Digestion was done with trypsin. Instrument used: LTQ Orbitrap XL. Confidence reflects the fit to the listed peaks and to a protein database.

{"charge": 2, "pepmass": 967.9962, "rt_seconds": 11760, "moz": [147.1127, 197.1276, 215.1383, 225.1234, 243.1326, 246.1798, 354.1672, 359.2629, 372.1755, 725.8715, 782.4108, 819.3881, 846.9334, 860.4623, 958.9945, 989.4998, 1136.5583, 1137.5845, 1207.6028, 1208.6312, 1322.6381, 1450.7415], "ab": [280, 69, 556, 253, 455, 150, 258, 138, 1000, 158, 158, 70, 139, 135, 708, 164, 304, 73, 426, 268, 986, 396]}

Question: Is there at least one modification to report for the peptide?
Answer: No modification to report.

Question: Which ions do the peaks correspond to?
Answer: 147.11 [y1+], 246.18 [y2+], 359.26 [y3+], 860.46 [y8+], 989.50 [y9+], 1136.56 [y10+], 1207.60 [y11+], 1322.64 [y12+], 1450.74 [y13+], 725.87 [y13++], 782.41 [y14++], 846.93 [y15++], 243.13 [b2+], 372.18 [b3+], 225.12 [b2-H2O+], 354.17 [b3-H2O+], 215.14 [a2+], 958.99 [precursor-H2O++]

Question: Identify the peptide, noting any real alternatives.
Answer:
1) EIELKDAFENMGAQLVK | 99%